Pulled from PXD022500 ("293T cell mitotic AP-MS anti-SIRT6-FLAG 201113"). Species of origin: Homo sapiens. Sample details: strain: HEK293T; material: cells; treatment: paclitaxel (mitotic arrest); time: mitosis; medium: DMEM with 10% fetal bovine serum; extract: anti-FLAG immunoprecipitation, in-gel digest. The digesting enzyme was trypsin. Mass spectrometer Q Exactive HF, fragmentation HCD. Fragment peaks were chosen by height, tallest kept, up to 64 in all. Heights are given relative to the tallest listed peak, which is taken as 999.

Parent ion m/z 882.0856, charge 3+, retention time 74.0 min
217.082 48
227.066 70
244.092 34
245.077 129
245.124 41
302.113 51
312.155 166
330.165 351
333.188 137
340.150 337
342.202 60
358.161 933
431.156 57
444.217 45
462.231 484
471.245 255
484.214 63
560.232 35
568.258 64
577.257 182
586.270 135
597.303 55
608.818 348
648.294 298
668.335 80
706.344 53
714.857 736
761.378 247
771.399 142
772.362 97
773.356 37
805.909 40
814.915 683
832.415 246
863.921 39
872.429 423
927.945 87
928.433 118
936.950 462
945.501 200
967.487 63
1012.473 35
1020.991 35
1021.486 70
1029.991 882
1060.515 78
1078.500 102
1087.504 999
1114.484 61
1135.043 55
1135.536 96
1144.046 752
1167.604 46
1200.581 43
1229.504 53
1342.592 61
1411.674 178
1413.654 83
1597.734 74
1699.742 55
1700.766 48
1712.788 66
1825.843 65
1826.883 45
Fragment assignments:
333.188: y3
462.231: y4
577.257: y5
648.294: y6
761.378: y7
832.415: y8
945.501: y9
608.818: y11++
714.857: y13++
771.399: y14++
814.915: y15++
872.429: y16++
936.950: y17++
1029.991: y18++
1087.504: y19++
1144.046: y20++
1200.581: y21++
245.077: b2
358.161: b3
471.245: b4
586.270: b5
1699.742: b14
245.124: y2-NH3
444.217: y4-H2O
560.232: y5-NH3
1411.674: y13-NH3
706.344: y13-NH3++
805.909: y15-H2O++
863.921: y16-NH3++
927.945: y17-H2O++
928.433: y17-NH3++
1020.991: y18-H2O++
1021.486: y18-NH3++
1078.500: y19-H2O++
1135.043: y20-H2O++
1135.536: y20-NH3++
227.066: b2-H2O
340.150: b3-H2O
568.258: b5-H2O
217.082: a2
330.165: a3
302.113: int DW
342.202: int ILD
431.156: int DWE
484.214: int PDRD
597.303: int PDRDL
668.335: int PDRDLA
Suggested sequence: (fo)-DTILDWEDSLPDRDLALADEASR
Chance of being right: 85%
PTMs: formylation on the N-terminus | Calculated monoisotopic mass: 2643.2300 Da | Bonds covered: 17 of 22 | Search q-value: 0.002 | From protein: NAD-dependent protein deacylase sirtuin-6 (SIRT6, Q8N6T7) | Species: Homo sapiens | Residues the ladder does not order: D1-T2, P11-D12, R13-D14, A21-R23